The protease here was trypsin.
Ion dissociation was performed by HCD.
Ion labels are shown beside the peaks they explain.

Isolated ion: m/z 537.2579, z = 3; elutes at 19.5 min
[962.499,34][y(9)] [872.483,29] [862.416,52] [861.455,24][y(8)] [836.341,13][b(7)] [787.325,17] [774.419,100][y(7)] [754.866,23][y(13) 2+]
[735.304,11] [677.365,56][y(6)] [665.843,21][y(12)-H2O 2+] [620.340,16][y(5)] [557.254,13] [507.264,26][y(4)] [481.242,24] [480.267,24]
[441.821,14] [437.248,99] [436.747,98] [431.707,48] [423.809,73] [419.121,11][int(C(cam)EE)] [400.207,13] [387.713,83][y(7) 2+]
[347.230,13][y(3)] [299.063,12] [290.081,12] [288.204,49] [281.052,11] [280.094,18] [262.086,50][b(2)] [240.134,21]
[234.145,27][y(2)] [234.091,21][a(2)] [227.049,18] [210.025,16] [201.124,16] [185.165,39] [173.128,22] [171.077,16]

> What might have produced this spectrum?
{"TC(cam)EEKTSPGLC(cam)LSK": 0.99}

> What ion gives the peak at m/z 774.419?
m/z 774.419 is y(7): the last 7 residues (PGLCLSK), charge 1+.

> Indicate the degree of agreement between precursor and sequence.
The calculated m/z equals 537.2569; accordingly, the error equals +1.9 ppm.

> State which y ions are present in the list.
y2, y3, y4, y5, y6, y7, y8, y9 and y13.